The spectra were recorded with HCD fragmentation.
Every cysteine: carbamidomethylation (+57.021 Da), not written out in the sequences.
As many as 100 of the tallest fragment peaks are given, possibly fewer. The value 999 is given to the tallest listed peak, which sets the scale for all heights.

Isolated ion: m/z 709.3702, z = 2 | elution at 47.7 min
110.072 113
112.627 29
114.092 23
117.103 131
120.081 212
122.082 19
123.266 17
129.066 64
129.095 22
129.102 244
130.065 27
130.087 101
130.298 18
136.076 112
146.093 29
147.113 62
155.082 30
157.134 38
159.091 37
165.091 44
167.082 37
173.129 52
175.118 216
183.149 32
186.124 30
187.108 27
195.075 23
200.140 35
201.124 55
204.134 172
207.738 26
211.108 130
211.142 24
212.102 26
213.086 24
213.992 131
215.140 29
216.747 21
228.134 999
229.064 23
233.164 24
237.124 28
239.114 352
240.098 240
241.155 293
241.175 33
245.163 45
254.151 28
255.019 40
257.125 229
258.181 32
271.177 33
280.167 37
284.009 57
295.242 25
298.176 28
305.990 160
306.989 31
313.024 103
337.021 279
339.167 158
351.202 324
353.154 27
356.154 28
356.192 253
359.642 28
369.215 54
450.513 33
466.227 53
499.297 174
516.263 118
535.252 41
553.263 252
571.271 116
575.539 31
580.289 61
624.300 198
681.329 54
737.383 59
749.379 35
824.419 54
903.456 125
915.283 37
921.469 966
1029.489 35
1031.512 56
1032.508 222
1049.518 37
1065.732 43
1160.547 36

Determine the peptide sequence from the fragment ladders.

The precursor has m/z 709.3702 and charge 2+, which gives a neutral mass of 1416.726 Da.

Reading the y ions from the C-terminus, with water plus a proton (19.018) as the start:
y1 147.113: +128.095 = K
y2 204.134: +57.021 = G
y3 351.202: +147.068 = F
y4 466.227: +115.025 = D
y5 553.263: +87.036 = S
y6 624.300: +71.037 = A
y7 737.383: +113.083 = L/I
y8 824.419: +87.036 = S
y9 921.469: +97.050 = P
y10 1049.518: +128.049 = Q
From the final y ion to the full peptide (MH+): 368.22 = a stretch of undetermined residues

Stepping through the b ions from the N-terminus, beginning from a proton (1.007):
b ion 241.155: +240.148 = a stretch of undetermined residues
b ion 369.215: +128.060 = Q

Result: [240.148]QQPSLASDFGK, incomplete where a mass is shown. L stands for leucine or isoleucine, which have the same mass.

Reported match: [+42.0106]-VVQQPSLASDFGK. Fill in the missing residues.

- [+42.0106]-VV: calculated 240.147, observed 240.148
The whole peptide comes to 1416.725 Da, against 1416.726 measured.

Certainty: 99%
Peak labels: {"147.113": "y1", "204.134": "y2", "351.202": "y3", "466.227": "y4", "553.263": "y5", "624.300": "y6", "737.383": "y7", "824.419": "y8", "921.469": "y9", "1049.518": "y10", "241.155": "b2", "369.215": "b3", "129.102": "y1-H2O", "130.087": "y1-NH3", "186.124": "y2-H2O", "187.108": "y2-NH3", "535.252": "y5-H2O", "903.456": "y9-H2O", "1031.512": "y10-H2O", "1032.508": "y10-NH3", "516.263": "y10-H2O++", "1160.547": "y11-NH3", "580.289": "y11-H2O++", "114.092": "a1", "280.167": "PSL-H2O internal", "298.176": "PSL internal", "356.192": "VQQ internal", "571.271": "PSLASD internal", "120.081": "imm. F"}